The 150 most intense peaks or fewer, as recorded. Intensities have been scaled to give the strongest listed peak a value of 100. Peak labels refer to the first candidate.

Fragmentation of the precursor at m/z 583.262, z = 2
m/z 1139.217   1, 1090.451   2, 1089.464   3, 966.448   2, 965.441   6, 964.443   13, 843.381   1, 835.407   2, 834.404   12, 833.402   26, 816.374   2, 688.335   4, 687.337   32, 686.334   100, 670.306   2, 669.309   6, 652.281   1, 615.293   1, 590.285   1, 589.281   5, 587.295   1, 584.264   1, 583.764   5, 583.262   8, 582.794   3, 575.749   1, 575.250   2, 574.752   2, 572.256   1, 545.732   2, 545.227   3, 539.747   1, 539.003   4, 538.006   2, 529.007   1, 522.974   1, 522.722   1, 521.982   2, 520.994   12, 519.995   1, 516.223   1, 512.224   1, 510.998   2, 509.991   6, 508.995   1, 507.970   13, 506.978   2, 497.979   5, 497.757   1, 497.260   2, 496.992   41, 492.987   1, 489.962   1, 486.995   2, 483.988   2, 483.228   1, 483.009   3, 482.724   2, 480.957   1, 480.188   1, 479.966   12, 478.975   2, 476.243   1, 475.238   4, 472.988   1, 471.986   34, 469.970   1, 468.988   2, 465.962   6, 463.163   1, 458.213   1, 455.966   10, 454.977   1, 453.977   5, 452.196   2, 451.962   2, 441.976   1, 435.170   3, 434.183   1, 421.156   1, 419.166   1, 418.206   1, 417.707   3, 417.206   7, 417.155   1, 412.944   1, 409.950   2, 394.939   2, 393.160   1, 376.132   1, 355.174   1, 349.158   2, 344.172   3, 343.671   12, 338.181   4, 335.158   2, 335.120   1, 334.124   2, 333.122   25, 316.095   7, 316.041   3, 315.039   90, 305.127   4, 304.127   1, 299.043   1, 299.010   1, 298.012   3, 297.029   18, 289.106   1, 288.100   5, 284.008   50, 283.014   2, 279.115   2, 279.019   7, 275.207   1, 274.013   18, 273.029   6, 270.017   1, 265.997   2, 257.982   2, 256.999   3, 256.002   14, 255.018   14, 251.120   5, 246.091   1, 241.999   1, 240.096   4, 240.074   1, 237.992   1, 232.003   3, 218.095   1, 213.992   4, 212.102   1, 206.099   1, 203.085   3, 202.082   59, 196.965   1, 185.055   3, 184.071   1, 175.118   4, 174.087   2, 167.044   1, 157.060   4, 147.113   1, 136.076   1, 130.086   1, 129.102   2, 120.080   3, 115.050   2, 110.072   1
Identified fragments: 175.118 y1 +R, 338.181 y2 +Y, 475.238 y3 +H, 589.281 y4 +N, 686.334 y5 +P, 343.671 y5++, 833.402 y6 +F, 417.206 y6++, 964.443 y7 +M, 482.724 y7++, 539.747 y8++ +N, 202.082 b2 +SN, 333.122 b3 +M, 480.188 b4 +F, 458.213 y3-NH3, 572.256 y4-NH3, 669.309 y5-NH3, 335.158 y5-NH3++, 816.374 y6-NH3, 184.071 b2-H2O, 185.055 b2-NH3, 316.095 b3-NH3, 463.163 b4-NH3, 174.087 a2, 305.127 a3, 452.196 a4, 574.752 precursor-NH3++, 583.262 precursor++, 349.158 internal-PNH, 393.160 internal-NMF, 512.224 internal-PNHY, 110.072 imm(H), 120.080 imm(F), 136.076 imm(Y), 203.085 b2 isotope, 334.124 b3 isotope, 344.172 y5++ isotope, 417.707 y6++ isotope, 418.206 y6++ 2nd isotope, 476.243 y3 isotope, 483.228 y7++ isotope, 575.250 precursor-NH3++ isotope, 575.749 precursor-NH3++ 2nd isotope, 583.764 precursor++ isotope, 584.264 precursor++ 2nd isotope, 590.285 y4 isotope, 687.337 y5 isotope, 688.335 y5 2nd isotope, 834.404 y6 isotope, 835.407 y6 2nd isotope, 965.441 y7 isotope, 966.448 y7 2nd isotope
Peptide: SNMFPNHYR, probability 0.99
Chemical formula: C51H72N16O14S | Theoretical neutral mass: 1164.5135 Da | Matched intensity: 45% | Stretches of unproven order: none

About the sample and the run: The sample analysed here came from Homo sapiens. Fragmentation method: HCD.